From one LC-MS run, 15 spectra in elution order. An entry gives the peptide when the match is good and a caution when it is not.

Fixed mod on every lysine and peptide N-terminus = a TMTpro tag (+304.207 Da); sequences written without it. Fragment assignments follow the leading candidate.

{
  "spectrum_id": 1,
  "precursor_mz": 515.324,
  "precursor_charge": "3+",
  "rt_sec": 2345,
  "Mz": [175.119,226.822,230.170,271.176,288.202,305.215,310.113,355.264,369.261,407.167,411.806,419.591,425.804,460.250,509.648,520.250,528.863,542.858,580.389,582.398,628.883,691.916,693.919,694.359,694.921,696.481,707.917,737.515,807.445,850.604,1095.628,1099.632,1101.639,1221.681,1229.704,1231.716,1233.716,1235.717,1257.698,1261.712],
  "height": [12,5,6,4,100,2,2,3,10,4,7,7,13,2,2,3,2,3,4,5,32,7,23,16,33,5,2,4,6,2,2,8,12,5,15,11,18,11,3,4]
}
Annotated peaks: y1 175.119; y2 288.202; y4 460.250; y6 694.359; y7 807.445; b1 737.515; b1++ 369.261; b2 850.604; b2++ 425.804; b4++ 542.858; b6++ 628.883; y2-NH3 271.176; parent-NH3+++ 509.648; internal HGD 310.113; internal PHGD 407.167; internal PHGDI 520.250; tag ion 305.215
Assignment: KIPHGDIR 95%
Molecular formula: C57[13C]14H120N16[15N]4O17
Measured neutral mass: 1542.950 Da
Order not shown by the fragments: P3-H4, G5-D6

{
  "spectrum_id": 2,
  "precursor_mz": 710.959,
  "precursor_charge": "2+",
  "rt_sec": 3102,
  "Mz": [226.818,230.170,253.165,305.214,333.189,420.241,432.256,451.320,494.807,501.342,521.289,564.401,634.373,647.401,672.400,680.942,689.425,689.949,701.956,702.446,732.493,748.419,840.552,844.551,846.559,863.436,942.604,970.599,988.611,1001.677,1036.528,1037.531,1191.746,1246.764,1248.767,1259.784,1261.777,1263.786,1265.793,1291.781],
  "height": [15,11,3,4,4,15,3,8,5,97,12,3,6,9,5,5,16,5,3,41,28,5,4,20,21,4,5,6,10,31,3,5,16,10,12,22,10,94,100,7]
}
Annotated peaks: y1 451.320; y2 564.401; y4 732.493; y6 1001.677; y6++ 501.342; b1 420.241; b3 689.425; b6 970.599; b3-NH3 672.400; a6 942.604; parent-H2O++ 701.956; parent-NH3++ 702.446; tag ion 305.214
Assignment: DLRPALK 80%
Measured neutral mass: 1419.903 Da
Looks chimeric with: TDLNDTESDSTTLVASR (3+, m/z 710.35): y3 333.189; y4 432.256; b2 521.289; b3 634.373; b4 748.419; b5 863.436; y10 1036.528

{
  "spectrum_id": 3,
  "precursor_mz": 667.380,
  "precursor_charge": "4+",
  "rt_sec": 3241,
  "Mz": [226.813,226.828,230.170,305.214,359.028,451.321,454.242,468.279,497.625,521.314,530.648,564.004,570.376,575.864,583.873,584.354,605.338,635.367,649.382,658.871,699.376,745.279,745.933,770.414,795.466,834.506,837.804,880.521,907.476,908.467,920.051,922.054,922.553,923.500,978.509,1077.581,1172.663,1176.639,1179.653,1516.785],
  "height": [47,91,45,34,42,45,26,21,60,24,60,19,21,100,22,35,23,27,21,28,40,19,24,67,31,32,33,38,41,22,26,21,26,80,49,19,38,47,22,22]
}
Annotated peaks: y5 584.354; y6 699.376; y7 770.414; y8 907.476; y8++ 454.242; y9 978.509; y10 1077.581; y11 1176.639; y14 1516.785; b1 468.279; b2 605.338; b4++ 575.864; b7++ 745.933; b7+++ 497.625; b8++ 795.466; b8+++ 530.648; b10++ 880.521; tag ion 305.214
Assignment: YHIKPENVVAHADIAPQR 99%
Molecular formula: C108[13C]14H194N30[15N]4O32
Measured neutral mass: 2665.491 Da
Order not shown by the fragments: I3-K4, P5-N7, I14-R18

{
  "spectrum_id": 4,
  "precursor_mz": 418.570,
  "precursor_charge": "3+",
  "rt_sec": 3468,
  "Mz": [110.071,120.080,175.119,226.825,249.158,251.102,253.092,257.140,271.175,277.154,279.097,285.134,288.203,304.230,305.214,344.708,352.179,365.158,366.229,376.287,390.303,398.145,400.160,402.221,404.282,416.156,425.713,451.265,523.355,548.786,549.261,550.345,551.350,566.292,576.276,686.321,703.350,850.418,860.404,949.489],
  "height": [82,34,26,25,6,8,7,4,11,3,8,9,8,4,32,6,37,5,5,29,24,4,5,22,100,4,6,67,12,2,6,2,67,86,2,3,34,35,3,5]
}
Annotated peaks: y1 175.119; y2 288.203; y3 451.265; y4 566.292; y5 703.350; y5++ 352.179; y6 850.418; y6++ 425.713; b1 404.282; b2 551.350; b3++ 344.708; b4++ 402.221; y2-NH3 271.175; y4-NH3 549.261; y5-NH3 686.321; a1 376.287; a2 523.355; internal YL-CO 249.158; internal DY-CO 251.102; internal HD 253.092; internal FH-CO 257.140; internal YL 277.154; internal DY 279.097; internal FH 285.134; internal FHD 400.160; internal HDY 416.156; imm H 110.071; imm F 120.080; tag ion 305.214
Assignment: VFHDYLR 99%
Molecular formula: C53[13C]7H89N13[15N]2O14
Measured neutral mass: 1252.688 Da
Order not shown by the fragments: none

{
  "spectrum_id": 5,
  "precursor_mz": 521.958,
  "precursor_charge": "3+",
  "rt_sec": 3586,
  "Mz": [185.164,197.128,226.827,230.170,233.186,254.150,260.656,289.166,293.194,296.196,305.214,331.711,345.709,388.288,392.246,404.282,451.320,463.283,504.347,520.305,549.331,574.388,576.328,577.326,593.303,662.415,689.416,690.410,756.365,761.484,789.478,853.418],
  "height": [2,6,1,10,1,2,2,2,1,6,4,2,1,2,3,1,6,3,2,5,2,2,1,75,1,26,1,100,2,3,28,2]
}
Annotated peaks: y5 593.303; y6 756.365; y7 853.418; b1 404.282; b3 574.388; tag ion 305.214
Assignment: VLGHPYGFVDR 90%
Molecular formula: C67[13C]7H111N17[15N]2O18
Measured neutral mass: 1562.852 Da
Order not shown by the fragments: L2-G3, G7-R11

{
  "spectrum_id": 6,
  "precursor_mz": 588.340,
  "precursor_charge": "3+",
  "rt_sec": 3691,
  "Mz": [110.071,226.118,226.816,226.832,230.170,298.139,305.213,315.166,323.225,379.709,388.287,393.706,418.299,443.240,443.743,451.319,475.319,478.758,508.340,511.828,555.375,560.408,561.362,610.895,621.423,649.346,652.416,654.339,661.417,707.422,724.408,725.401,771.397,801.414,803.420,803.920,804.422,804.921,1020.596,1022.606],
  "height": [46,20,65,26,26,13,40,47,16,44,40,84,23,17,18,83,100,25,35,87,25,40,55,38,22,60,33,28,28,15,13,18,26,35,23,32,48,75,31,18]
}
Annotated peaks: y1 451.319; y2 508.340; y3 621.423; b4 649.346; b5++ 393.706; b6++ 443.240; b7++ 478.758; imm H 110.071; tag ion 305.213; b6++ isotope 443.743
Assignment: ATDGHVAWLGK 99%
Molecular formula: C68[13C]14H129N17[15N]4O21
Measured neutral mass: 1761.998 Da
Order not shown by the fragments: A1-G4

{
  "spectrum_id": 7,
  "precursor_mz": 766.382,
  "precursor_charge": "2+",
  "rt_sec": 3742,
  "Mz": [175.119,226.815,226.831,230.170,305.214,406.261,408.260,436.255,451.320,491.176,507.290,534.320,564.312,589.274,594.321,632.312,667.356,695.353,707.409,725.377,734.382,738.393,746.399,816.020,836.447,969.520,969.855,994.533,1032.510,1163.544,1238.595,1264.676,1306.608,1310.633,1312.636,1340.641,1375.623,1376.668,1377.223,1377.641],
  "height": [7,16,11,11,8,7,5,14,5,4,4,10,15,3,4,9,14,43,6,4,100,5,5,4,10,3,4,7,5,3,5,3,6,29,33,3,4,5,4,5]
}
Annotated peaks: y1 175.119; b1 436.255; b3 594.321; b4 707.409; b5 836.447; y5-CH4SO 632.312; y9-CH4SO 1032.510; b8-H2O 1238.595; a1 408.260; parent-CH4SO++ 734.382; tag ion 305.214
Assignment: MGTIEWM[Oxidation]STR 90%
Molecular formula: C59[13C]7H107N15[15N]2O20S2
Measured neutral mass: 1530.749 Da
Order not shown by the fragments: G2-T3, W6-T9

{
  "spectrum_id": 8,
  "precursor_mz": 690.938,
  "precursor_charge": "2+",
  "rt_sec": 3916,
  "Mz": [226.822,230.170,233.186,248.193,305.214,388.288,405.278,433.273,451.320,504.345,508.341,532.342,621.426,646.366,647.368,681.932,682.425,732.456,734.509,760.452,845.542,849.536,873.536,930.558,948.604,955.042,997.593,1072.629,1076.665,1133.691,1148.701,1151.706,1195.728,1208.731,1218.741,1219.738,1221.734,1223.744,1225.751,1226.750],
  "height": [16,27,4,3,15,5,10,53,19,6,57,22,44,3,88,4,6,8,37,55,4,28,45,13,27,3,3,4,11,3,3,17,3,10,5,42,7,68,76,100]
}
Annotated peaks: y1 451.320; y2 508.341; y3 621.426; y4 734.509; y5 849.536; y6 948.604; b1 433.273; b2 532.342; b3 647.368; b4 760.452; b5 873.536; b6 930.558; a1 405.278; a2 504.345; a4 732.456; a5 845.542; parent-H2O++ 681.932; parent-NH3++ 682.425; tag ion 305.214
Assignment: QVDILGK 95%
Molecular formula: C50[13C]14H111N11[15N]4O17
Measured neutral mass: 1379.861 Da
Order not shown by the fragments: none

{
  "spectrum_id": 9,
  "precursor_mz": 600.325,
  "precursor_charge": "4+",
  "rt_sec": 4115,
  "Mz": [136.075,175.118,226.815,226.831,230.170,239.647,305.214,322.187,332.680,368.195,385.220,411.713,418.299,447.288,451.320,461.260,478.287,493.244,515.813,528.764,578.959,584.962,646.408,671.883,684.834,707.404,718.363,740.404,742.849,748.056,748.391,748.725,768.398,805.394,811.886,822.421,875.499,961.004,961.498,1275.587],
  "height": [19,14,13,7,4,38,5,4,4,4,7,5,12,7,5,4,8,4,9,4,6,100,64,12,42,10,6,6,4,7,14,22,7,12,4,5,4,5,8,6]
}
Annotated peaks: y1 175.118; y3 478.287; y3++ 239.647; y5++ 332.680; y6++ 368.195; y7 822.421; y7++ 411.713; y8++ 493.244; y9++ 528.764; y12++ 684.834; y15+++ 584.962; b1 418.299; b3 646.408; b6++ 515.813; b9++ 671.883; b10++ 707.404; b15++ 961.004; y3-NH3 461.260; y6-NH3 718.363; y7-NH3 805.394; y14-NH3++ 811.886; internal DIR 385.220; imm Y 136.075; tag ion 305.214; b15++ isotope 961.498
Assignment: LLDIRDPSQAYSAADFRR 99%
Molecular formula: C99[13C]7H169N29[15N]2O32
Measured neutral mass: 2397.271 Da
Order not shown by the fragments: L2-D3, I4-D6, P7-Q9, A14-D15, F16-R17

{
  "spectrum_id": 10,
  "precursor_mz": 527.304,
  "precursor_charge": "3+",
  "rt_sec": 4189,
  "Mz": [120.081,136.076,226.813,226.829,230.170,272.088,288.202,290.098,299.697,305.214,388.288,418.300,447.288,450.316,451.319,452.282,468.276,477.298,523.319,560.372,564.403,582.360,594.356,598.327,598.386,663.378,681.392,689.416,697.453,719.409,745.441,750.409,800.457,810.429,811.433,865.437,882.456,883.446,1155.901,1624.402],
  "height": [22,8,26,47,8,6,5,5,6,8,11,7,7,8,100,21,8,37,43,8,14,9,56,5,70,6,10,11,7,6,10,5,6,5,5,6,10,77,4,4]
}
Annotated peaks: y1 451.319; y2 598.386; y2++ 299.697; y3 697.453; b1 452.282; b2 523.319; b3 594.356; b4 681.392; b6 883.446; b4-H2O 663.378; b5-H2O 750.409; b6-H2O 865.437; internal SSD-H2O 272.088; internal SSD 290.098; imm F 120.081; tag ion 305.214
Assignment: FAASSDVFK 99%
Molecular formula: C61[13C]14H116N12[15N]4O20
Measured neutral mass: 1578.890 Da
Order not shown by the fragments: S5-D6

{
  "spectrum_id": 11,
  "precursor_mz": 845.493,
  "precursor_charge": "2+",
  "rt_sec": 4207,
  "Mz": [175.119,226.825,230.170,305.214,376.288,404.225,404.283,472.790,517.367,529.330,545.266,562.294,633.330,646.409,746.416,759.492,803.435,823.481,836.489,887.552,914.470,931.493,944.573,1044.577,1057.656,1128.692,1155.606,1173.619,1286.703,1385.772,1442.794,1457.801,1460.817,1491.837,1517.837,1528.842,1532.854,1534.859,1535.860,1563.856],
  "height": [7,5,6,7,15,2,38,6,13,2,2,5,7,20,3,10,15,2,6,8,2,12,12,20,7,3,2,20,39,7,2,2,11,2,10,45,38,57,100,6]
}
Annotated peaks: y1 175.119; y4 404.225; y6 562.294; y7 633.330; y8 746.416; y9 803.435; y10 931.493; y11 1044.577; y12 1173.619; y13 1286.703; b1 404.283; b2 517.367; b3 646.409; b4 759.492; b5 887.552; b6 944.573; b7 1057.656; b8 1128.692; y6-NH3 545.266; y10-NH3 914.470; y12-H2O 1155.606; a1 376.288; parent-H2O++ 836.489; tag ion 305.214
Assignment: VIELQGIAGTSAAR 99%
Molecular formula: C67[13C]7H129N19[15N]2O23
Measured neutral mass: 1688.971 Da
Order not shown by the fragments: G9-T10, S11-A13

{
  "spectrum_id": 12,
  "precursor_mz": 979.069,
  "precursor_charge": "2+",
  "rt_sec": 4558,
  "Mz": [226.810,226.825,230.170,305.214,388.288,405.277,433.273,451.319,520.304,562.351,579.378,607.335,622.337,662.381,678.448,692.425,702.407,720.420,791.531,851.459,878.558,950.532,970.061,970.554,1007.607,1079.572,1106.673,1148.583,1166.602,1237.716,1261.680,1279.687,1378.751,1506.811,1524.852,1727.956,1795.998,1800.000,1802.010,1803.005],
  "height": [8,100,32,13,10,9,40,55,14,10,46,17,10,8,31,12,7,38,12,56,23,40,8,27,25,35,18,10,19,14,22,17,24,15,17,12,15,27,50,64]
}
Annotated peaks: y1 451.319; y2 579.378; y3 678.448; y4 791.531; y5 878.558; y6 1007.607; y7 1106.673; y8 1237.716; y11 1524.852; b1 433.273; b2 520.304; b3 607.335; b4 720.420; b5 851.459; b6 950.532; b7 1079.572; b8 1166.602; b9 1279.687; b10 1378.751; b11 1506.811; y2-NH3 562.351; b4-H2O 702.407; b8-H2O 1148.583; b9-H2O 1261.680; a1 405.277; a4 692.425; parent-H2O++ 970.061; parent-NH3++ 970.554; tag ion 305.214
Assignment: QSSLMVESLVQK 99%
Molecular formula: C73[13C]14H151N17[15N]4O26S
Measured neutral mass: 1956.123 Da
Order not shown by the fragments: none

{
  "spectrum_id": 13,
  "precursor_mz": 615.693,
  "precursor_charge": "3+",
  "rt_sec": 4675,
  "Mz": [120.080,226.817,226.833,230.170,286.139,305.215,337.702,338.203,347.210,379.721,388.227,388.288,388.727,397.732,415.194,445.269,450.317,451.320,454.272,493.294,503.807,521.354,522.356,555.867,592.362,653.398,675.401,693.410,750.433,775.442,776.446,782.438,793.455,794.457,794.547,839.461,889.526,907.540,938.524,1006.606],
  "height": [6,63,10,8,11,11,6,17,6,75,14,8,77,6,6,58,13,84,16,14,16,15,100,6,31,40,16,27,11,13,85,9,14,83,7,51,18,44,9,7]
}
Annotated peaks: y1 451.320; y2 522.356; y3 653.398; y4 782.438; y5 839.461; y6 938.524; b2 493.294; b3 592.362; b4 693.410; b5 794.457; b6 907.540; b7 1006.606; b4-H2O 675.401; b5-H2O 776.446; b6-H2O 889.526; internal VGE 286.139; tag ion 305.215
Assignment: STVTTLVGEMAK 99%
Molecular formula: C68[13C]14H143N15[15N]4O25S
Measured neutral mass: 1844.057 Da
Order not shown by the fragments: S1-T2

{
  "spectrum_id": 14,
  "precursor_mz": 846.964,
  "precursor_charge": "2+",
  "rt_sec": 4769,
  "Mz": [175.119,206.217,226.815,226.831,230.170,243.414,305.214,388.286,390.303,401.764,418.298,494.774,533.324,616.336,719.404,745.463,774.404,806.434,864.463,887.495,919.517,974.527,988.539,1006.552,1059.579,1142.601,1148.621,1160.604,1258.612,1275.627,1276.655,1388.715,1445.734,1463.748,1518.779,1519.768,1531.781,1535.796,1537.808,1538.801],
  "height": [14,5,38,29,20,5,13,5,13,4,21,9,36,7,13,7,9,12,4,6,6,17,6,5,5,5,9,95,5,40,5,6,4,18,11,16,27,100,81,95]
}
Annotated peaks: y1 175.119; y5 616.336; y7 774.404; y8 887.495; y9 974.527; y10 1160.604; y11 1275.627; b1 418.298; b2 533.324; b3 719.404; b4 806.434; b5 919.517; b6 1006.552; b8 1148.621; y10-H2O 1142.601; y11-NH3 1258.612; b6-H2O 988.539; b7-H2O 1059.579; a1 390.303; tag ion 305.214
Assignment: IDWSLSAAQLER 99%
Molecular formula: C69[13C]7H122N18[15N]2O23
Measured neutral mass: 1691.913 Da
Order not shown by the fragments: Q9-E11

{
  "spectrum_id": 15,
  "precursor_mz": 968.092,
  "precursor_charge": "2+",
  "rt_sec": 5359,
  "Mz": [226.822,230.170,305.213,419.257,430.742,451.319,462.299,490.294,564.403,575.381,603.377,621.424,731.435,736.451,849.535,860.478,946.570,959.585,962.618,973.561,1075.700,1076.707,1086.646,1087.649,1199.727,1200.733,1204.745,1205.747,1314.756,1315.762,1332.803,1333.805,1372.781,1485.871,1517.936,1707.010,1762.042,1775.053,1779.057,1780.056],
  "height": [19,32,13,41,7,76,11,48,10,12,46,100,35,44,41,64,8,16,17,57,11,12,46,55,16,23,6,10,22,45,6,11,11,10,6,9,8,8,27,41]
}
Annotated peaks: y1 451.319; y2 564.403; y3 621.424; y4 736.451; y5 849.535; y6 962.618; y7 1075.700; y8 1204.745; y9 1332.803; b1 419.257; b2 490.294; b3 603.377; b4 731.435; b5 860.478; b6 973.561; b7 1086.646; b8 1199.727; b9 1314.756; a2 462.299; a3 575.381; parent-NH3++ 959.585; tag ion 305.213; y7 isotope 1076.707; b7 isotope 1087.649; b8 isotope 1200.733
Assignment: NALQELIIDGIK 99%
Molecular formula: C75[13C]14H153N17[15N]4O25
Measured neutral mass: 1934.169 Da
Order not shown by the fragments: none

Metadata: Proteins were proteolysed with trypsin. Note that the instrument was Orbitrap Fusion Lumos.